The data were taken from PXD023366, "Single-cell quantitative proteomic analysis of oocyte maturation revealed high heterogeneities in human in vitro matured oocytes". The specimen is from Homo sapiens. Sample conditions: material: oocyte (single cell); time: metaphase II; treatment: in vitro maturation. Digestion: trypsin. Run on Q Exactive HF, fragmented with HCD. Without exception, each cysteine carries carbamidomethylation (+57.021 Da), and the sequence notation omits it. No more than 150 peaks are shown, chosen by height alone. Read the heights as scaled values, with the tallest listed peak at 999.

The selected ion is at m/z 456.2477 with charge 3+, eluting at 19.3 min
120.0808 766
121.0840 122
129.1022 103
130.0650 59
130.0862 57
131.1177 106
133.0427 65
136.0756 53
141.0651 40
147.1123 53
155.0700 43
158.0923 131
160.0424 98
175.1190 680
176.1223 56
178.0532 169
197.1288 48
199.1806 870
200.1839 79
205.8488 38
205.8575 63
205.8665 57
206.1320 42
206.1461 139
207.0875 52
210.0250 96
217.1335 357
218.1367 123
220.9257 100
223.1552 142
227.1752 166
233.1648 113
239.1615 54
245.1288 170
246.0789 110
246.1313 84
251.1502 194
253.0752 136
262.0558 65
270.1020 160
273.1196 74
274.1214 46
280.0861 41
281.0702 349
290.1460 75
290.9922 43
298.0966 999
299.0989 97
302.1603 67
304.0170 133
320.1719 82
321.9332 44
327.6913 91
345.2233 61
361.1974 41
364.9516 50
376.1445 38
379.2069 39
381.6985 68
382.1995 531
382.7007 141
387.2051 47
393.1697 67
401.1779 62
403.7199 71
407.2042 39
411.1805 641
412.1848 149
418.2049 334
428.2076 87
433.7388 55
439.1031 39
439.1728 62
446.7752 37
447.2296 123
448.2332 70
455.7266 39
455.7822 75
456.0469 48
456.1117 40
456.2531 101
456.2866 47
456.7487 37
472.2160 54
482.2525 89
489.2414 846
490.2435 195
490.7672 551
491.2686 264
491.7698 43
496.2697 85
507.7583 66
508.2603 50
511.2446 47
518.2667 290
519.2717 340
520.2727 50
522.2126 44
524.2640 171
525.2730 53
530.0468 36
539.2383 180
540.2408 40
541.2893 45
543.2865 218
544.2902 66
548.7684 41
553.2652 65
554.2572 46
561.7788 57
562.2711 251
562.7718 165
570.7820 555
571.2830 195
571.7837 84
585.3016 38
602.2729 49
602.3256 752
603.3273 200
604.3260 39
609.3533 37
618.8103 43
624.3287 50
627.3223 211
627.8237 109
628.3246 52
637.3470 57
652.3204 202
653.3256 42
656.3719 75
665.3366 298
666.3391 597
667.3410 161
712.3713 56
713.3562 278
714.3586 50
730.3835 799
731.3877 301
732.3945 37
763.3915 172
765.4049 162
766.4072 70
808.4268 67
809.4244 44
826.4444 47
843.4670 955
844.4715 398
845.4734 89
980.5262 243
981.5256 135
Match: LLCHLQLAQDR
Conf.: almost certain
Other possibilities: none
Monoisotopic mass: 1365.7187 Da
Precursor mass error: +1.9 ppm
Bond coverage: 10 of 10
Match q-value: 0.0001
Protein match: Cyclin-I2 (CCNI2, Q6ZMN8)
Residues: 122-132
Protein's organism: Homo sapiens
Measured neutral mass: 1365.721 Da
Ions assigned:
298.0966 int(CH)
843.4670 y7
199.1806 a2
489.2414 y4
730.3835 y6
602.3256 y5
175.1190 y1
411.1805 int(LCH)
570.7820 y9²⁺
490.7672 y8²⁺
844.4715 y7 isotope
418.2049 y3
731.3877 y6 isotope
713.3562 y6-NH3
491.2686 y8²⁺ isotope
562.2711 y9-NH3²⁺
980.5262 y8
627.3223 y10²⁺
603.3273 y5 isotope
490.2435 y4 isotope
571.2830 y9²⁺ isotope
251.1502 int(HL)
539.2383 int(CHLQ)
524.2640 b4
227.1752 b2
562.7718 y9-NH3²⁺ isotope
765.4049 b6
270.1020 int(CH-CO)
412.1848 int(LCH) isotope
223.1552 int(HL-CO)
981.5256 y8 isotope
158.0923 y1-NH3
627.8237 y10²⁺ isotope
299.0989 int(CH) isotope
482.2525 y8-NH3²⁺
845.4734 y7 2nd isotope
496.2697 a4
571.7837 y9²⁺ 2nd isotope
200.1839 a2 isotope
290.1460 y2
273.1196 y2-NH3
766.4072 b6 isotope
133.0427 C(cam) immonium
401.1779 y3-NH3
637.3470 b5
561.7788 y9-H2O²⁺
176.1223 y1 isotope
712.3713 y6-H2O
472.2160 y4-NH3
628.3246 y10²⁺ 2nd isotope
714.3586 y6-NH3 isotope
826.4444 y7-NH3
387.2051 b3
274.1214 int(LC)
491.7698 y8²⁺ 2nd isotope
618.8103 y10-NH3²⁺
540.2408 int(CHLQ) isotope
379.2069 int(HLQ)
604.3260 y5 2nd isotope
585.3016 y5-NH3
609.3533 a5
732.3945 y6 2nd isotope